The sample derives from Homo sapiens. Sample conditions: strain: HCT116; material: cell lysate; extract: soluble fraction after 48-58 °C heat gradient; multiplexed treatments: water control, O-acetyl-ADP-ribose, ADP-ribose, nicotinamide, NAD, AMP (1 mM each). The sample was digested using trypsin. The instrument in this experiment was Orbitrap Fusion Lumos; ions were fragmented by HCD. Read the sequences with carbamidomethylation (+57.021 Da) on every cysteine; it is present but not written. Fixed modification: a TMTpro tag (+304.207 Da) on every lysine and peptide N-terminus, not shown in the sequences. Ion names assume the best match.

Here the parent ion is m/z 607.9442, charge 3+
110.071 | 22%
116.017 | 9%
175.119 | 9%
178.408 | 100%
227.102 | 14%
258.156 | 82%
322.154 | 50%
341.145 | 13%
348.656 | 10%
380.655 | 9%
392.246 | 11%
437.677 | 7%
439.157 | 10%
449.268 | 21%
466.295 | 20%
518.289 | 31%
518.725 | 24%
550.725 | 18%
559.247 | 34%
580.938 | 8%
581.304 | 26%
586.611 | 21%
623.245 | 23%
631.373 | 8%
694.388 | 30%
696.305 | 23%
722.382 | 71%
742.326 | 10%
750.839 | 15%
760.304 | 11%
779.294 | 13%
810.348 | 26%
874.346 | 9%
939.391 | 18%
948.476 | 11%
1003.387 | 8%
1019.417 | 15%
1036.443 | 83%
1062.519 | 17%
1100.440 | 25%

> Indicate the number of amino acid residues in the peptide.
Residues: 13.

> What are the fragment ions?
y1 +R 175.119 | y2 +M[Oxidation] 322.154 | y5 +GED 623.245 | y6 +H 760.304 | y6++ 380.655 | y7 +N 874.346 | y7++ 437.677 | y8 +E 1003.387 | y9 +P 1100.440 | y9++ 550.725 | b1 +S 392.246 | b2 +G 449.268 | b4 +CI 722.382 | b6 +PE 948.476 | b7 +N 1062.519 | b11++ 750.839 | y2-CH4SO 258.156 | y5-CH4SO 559.247 | y6-CH4SO 696.305 | y6-CH4SO++ 348.656 | y7-CH4SO 810.348 | y8-CH4SO 939.391 | y9-CH4SO 1036.443 | y9-CH4SO++ 518.725 | b11-NH3++ 742.326 | a3 581.304 | a4 694.388 | parent-CH4SO+++ 586.611 | internal PEN 341.145 | internal HGED 439.157 | imm. H 110.071

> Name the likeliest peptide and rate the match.
SGCIPENHGEDM[Oxidation]R
Confidence: secure

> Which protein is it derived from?
Pseudouridylate synthase 1 homolog (PUS1, Q9Y606), residues 123 to 135.